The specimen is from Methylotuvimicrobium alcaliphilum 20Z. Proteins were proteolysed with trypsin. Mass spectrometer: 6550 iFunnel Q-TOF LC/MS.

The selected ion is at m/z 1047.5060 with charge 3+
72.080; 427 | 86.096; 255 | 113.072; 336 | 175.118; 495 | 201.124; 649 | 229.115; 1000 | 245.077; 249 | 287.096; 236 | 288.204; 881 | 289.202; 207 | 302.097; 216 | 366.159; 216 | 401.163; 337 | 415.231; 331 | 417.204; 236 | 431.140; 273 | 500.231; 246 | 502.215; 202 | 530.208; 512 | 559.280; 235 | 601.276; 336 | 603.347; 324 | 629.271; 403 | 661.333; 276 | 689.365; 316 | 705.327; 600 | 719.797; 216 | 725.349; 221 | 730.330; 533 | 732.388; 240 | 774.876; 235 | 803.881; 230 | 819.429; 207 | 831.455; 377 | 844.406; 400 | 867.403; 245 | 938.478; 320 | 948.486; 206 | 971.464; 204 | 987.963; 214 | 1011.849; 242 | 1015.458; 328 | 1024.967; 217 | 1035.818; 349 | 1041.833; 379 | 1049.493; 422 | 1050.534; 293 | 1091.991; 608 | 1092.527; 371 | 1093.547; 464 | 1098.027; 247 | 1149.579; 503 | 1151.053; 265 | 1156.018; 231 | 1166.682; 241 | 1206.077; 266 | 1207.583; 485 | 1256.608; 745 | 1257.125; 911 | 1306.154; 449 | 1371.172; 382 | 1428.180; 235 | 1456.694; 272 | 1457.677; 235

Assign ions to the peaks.
  72.080 immonium V
  86.096 immonium L/I
  175.118 y1
  201.124 a2
  229.115 b2
  245.077 internal-DE
  287.096 internal-DGN
  288.204 y2
  302.097 internal-EGD
  401.163 b4
  431.140 internal-EGDE
  502.215 a5
  530.208 b5
  603.347 y5
  629.271 b6
  730.330 b7
  732.388 y6
  831.455 y7
  867.403 b17 2+
  971.464 y27 3+
  1015.458 b10
  1041.833 p-NH3 3+
  1093.547 y9
  1098.027 b21 2+
  1206.077 y22 2+
  1207.583 y10
  1256.608 y23 2+
  1306.154 y24 2+
  1428.180 y26 2+
  1456.694 y27 2+

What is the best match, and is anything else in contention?
VEGDEVTIDGNHPLAGESLNFDVEVTDIR (prob. 99%)